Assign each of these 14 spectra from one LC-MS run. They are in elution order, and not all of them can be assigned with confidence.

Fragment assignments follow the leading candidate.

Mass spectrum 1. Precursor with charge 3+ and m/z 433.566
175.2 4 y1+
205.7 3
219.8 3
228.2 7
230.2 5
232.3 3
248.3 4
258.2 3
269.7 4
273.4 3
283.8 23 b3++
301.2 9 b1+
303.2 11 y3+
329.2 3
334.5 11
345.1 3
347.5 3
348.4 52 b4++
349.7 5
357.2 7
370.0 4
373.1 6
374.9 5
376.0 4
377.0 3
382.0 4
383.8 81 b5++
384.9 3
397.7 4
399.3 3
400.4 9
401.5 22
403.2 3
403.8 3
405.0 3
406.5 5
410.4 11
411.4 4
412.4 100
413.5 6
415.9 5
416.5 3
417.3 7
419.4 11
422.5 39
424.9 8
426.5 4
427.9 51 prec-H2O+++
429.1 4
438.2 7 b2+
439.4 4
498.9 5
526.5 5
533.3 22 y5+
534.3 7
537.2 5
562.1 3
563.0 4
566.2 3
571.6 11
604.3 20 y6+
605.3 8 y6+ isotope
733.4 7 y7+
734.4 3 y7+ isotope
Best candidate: [TMT6plex]-AHQEAVMAGR
ID confidence: 99%
Modified residues: a TMT 6/10/11-plex tag on the N-terminus

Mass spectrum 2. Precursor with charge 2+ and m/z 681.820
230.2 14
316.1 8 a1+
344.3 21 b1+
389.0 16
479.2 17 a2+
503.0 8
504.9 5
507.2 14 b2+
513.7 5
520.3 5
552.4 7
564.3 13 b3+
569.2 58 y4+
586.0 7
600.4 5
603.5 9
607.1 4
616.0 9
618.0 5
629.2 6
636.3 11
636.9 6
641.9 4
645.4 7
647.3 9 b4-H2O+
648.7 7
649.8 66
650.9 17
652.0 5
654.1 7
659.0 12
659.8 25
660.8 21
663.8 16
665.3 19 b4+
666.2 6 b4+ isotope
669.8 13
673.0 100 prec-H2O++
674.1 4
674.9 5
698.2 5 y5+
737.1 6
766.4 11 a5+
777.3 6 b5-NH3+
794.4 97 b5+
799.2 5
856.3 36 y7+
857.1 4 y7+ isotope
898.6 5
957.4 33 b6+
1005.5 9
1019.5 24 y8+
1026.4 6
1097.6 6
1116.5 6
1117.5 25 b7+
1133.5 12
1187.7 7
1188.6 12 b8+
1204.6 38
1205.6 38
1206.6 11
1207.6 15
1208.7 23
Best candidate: [TMT6plex]-NYGTQ[Deamidated]YC[Carbamidomethyl]AR
ID confidence: 99%
Modified residues: a TMT 6/10/11-plex tag on the N-terminus, deamidation on Q5 and carbamidomethylation on C7

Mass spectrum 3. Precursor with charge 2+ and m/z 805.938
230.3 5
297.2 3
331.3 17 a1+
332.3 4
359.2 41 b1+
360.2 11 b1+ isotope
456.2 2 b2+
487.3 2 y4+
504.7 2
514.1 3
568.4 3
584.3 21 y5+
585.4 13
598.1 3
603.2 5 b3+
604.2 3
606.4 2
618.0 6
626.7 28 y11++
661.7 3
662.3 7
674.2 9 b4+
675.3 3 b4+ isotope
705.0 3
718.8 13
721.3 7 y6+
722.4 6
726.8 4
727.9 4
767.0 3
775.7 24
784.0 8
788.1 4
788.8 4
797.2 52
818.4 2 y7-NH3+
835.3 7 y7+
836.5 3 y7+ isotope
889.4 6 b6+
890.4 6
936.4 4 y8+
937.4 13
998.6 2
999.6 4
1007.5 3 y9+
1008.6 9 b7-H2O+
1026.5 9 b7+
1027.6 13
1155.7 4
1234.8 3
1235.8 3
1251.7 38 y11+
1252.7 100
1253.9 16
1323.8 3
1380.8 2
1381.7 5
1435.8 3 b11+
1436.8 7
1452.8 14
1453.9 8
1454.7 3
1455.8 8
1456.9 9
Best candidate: [TMT6plex]-EPFATNHPAQLR as its M+1 isotope
ID confidence: 90%
Modified residues: a TMT 6/10/11-plex tag on the N-terminus

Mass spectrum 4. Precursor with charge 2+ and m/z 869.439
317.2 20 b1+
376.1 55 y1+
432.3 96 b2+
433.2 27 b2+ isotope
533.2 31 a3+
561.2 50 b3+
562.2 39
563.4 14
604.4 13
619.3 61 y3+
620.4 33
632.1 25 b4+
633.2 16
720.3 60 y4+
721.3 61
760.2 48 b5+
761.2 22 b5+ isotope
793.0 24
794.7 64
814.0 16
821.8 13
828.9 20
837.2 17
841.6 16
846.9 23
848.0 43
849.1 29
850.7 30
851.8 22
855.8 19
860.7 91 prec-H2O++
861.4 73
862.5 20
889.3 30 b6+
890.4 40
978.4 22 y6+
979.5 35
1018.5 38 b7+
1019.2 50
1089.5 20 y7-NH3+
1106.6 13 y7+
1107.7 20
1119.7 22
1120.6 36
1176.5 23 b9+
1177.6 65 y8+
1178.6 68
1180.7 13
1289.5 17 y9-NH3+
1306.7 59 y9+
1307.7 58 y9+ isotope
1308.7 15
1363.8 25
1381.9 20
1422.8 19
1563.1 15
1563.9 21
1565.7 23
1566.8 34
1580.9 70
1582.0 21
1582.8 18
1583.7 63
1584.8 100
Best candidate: [TMT6plex]-SDEAQEETGWK[TMT6plex]
ID confidence: 99%
Modified residues: a TMT 6/10/11-plex tag on the N-terminus and a TMT 6/10/11-plex tag on K11

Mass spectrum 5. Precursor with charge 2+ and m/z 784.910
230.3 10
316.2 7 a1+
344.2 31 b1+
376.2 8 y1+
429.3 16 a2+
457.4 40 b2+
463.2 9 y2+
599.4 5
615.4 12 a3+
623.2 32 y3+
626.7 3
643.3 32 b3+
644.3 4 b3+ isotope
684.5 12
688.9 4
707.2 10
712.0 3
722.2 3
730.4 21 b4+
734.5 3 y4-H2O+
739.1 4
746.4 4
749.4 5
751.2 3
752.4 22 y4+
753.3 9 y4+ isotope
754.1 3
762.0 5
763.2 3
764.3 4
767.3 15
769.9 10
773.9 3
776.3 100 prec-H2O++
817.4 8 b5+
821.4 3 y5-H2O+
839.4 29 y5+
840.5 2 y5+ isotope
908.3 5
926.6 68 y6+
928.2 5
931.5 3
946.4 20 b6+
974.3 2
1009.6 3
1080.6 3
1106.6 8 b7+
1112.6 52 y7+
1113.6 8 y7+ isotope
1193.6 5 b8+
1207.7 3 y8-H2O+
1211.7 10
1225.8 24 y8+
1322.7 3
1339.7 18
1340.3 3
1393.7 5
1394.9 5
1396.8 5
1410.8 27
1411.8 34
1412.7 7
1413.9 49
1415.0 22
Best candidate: [TMT6plex]-NLWSSEC[Carbamidomethyl]SK[TMT6plex]
ID confidence: 99%
Modified residues: a TMT 6/10/11-plex tag on the N-terminus, carbamidomethylation on C7 and a TMT 6/10/11-plex tag on K9

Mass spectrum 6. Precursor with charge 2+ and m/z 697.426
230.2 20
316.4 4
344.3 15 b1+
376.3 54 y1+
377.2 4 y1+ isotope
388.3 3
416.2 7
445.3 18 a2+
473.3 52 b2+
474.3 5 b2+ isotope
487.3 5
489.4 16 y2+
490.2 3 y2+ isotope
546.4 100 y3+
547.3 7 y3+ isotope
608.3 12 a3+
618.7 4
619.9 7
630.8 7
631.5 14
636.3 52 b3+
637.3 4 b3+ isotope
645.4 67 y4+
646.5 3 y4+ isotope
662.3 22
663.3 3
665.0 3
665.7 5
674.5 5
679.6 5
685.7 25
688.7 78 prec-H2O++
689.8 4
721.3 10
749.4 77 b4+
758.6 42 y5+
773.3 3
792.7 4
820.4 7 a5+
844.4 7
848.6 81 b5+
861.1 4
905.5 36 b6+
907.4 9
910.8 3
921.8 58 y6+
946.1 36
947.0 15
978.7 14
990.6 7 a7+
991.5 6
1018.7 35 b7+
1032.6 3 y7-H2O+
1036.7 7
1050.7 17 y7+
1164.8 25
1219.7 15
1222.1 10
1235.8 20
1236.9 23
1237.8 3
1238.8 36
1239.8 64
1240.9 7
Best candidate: [TMT6plex]-NQ[Deamidated]YLVGIK[TMT6plex]
ID confidence: 99%
Modified residues: a TMT 6/10/11-plex tag on the N-terminus, deamidation on Q2 and a TMT 6/10/11-plex tag on K8

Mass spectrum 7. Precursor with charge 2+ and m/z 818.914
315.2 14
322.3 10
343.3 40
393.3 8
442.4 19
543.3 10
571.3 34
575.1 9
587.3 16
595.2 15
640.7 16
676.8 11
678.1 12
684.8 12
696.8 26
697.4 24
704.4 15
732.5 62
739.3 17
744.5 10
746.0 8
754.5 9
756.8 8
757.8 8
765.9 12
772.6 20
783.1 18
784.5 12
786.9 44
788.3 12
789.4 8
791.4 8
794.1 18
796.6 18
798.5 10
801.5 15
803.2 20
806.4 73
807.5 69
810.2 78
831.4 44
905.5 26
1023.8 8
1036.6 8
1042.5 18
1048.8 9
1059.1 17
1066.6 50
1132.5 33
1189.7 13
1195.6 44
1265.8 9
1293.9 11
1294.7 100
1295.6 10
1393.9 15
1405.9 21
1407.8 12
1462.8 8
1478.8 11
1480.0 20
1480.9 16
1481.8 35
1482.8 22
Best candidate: unassigned

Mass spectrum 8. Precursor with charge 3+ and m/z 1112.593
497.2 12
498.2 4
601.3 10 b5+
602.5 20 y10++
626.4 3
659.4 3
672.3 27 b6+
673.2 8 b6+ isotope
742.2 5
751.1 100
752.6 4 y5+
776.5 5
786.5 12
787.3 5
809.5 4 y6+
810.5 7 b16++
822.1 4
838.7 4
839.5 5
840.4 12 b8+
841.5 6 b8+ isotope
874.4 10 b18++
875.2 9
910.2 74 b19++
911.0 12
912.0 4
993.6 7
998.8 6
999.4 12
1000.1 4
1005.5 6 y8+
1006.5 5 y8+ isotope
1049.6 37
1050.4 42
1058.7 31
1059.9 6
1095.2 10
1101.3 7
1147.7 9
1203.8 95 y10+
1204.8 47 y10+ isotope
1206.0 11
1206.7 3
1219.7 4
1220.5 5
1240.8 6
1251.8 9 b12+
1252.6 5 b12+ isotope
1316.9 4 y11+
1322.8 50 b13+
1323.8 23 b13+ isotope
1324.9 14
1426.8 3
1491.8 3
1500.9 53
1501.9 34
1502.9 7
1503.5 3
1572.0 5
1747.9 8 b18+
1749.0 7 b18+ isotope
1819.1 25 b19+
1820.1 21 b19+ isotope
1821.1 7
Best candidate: [TMT6plex]-ATGAAAPAPDQAAPAEGAAP[Oxidation]SIPTPVGSTGMK[TMT6plex] as its M+1 isotope
ID confidence: 45%
Could also be: [TMT6plex]-ATGAAAPAPDQAAP[Oxidation]AEGAAPSIPTPVGSTGMK[TMT6plex] as its M+1 isotope (confidence 20%)
Positional isomers that this scan does not fully resolve.

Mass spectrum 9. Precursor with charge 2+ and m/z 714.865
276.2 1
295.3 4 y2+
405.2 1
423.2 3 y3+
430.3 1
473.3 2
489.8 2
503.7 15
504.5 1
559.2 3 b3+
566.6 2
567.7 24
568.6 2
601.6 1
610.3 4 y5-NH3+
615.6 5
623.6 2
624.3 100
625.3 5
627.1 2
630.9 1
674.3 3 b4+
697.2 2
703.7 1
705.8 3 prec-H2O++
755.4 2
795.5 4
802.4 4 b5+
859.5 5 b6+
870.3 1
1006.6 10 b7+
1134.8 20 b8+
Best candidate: [TMT6plex]-ESLDQGFQIY
ID confidence: 99%
Modified residues: a TMT 6/10/11-plex tag on the N-terminus

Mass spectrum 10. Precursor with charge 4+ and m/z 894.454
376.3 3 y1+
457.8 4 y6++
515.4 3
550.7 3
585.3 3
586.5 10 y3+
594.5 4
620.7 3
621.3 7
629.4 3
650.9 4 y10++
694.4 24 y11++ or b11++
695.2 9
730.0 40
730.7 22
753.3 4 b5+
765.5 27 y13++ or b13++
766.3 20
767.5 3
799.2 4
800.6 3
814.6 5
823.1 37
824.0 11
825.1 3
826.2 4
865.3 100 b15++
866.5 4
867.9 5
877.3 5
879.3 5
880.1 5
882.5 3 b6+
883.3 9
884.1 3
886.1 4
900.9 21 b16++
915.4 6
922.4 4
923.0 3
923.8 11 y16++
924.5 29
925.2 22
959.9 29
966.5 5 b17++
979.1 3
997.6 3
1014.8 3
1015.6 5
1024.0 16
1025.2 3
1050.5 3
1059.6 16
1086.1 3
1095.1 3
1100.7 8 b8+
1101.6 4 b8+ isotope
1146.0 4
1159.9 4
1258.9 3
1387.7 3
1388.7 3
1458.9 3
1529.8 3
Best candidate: [TMT6plex]-GFGYVEFASAEAAQ[Deamidated]AAMNAASGSEIDGRPIK[TMT6plex]
ID confidence: 40%
Could also be: [TMT6plex]-GFGYVEFASAEAAQAAMN[Deamidated]AASGSEIDGRPIK[TMT6plex] (confidence 25%)
Positional isomers that this scan does not fully resolve.

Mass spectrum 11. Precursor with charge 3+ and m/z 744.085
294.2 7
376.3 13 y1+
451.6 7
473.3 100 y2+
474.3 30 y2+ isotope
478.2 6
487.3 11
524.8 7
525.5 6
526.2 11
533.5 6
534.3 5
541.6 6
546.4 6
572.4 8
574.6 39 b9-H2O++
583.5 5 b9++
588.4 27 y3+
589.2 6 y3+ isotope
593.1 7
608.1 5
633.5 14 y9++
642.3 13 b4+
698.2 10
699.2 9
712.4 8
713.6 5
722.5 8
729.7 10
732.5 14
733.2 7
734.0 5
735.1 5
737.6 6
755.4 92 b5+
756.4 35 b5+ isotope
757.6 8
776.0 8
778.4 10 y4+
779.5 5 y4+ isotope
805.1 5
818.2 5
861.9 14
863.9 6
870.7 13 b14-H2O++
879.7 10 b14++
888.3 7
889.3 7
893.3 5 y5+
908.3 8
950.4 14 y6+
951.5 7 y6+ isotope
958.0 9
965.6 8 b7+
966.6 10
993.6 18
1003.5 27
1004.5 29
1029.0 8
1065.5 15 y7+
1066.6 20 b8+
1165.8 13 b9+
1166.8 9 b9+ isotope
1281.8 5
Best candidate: [TMT6plex]-TPLTIPLTVDGDW[Trp->Kynurenin]DPK[TMT6plex]
ID confidence: 90%
Modified residues: a TMT 6/10/11-plex tag on the N-terminus, oxidation to kynurenine on W13 and a TMT 6/10/11-plex tag on K16

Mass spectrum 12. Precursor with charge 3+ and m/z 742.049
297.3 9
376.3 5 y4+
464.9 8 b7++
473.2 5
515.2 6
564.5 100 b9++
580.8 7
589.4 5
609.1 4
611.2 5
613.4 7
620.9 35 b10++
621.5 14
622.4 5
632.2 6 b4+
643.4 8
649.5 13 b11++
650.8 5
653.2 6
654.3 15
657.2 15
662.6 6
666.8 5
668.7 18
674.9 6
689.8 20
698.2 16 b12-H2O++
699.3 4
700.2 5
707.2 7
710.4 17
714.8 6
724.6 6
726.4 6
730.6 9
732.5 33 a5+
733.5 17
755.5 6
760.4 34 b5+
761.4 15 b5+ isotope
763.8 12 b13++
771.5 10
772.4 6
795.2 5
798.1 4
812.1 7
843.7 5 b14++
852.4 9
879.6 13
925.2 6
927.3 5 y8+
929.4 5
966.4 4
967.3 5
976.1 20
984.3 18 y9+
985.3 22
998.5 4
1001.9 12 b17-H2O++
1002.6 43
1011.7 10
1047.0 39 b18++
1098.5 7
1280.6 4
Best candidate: [TMT6plex]-FIAAQPAQALGDIC[Carbamidomethyl]YTAAN
ID confidence: 90%
Modified residues: a TMT 6/10/11-plex tag on the N-terminus and carbamidomethylation on C14

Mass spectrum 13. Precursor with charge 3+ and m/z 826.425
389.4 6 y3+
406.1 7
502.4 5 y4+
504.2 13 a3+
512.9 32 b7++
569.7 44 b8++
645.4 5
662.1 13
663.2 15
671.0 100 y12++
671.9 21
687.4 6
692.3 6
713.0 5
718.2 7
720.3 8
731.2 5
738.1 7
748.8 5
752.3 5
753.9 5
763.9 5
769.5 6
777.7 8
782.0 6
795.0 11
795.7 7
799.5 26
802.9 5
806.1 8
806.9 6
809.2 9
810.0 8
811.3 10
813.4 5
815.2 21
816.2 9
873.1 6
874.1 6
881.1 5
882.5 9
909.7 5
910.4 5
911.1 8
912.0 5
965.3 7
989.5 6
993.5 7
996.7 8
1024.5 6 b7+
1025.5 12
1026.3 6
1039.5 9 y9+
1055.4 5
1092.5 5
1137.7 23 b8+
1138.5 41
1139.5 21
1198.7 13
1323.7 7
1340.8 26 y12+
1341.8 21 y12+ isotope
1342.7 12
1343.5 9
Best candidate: [TMT6plex]-AC[Carbamidomethyl]AYDTLIPGFGTYN[Deamidated]TLTLR
ID confidence: 75%

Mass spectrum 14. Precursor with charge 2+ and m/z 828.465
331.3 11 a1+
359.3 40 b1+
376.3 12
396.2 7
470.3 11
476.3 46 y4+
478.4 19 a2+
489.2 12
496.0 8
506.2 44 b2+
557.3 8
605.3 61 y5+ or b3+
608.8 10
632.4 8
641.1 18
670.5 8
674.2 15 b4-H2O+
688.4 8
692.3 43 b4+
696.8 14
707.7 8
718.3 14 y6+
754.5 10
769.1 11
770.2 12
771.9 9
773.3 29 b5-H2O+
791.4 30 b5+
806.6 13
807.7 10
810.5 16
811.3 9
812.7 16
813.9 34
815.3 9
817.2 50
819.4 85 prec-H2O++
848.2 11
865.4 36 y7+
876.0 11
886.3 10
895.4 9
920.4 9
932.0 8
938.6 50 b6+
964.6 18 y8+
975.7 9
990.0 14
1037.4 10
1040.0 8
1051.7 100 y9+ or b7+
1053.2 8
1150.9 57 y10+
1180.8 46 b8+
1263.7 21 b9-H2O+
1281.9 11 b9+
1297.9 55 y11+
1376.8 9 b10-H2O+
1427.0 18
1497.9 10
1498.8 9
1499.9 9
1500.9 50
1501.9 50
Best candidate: [TMT6plex]-EFVSVFLETISR
ID confidence: 99%
Modified residues: a TMT 6/10/11-plex tag on the N-terminus

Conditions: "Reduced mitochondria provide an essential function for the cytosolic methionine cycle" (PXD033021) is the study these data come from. The sample is from Paratrimastix pyriformis. The sample: material: cells; tmt channels: differential centrifugation subcellular fractions (LOPIT). Protease for the digest: trypsin. MS instrument: Orbitrap Fusion | fragmentation: CID. Fragment masses are of low resolution, good to about 0.5 m/z.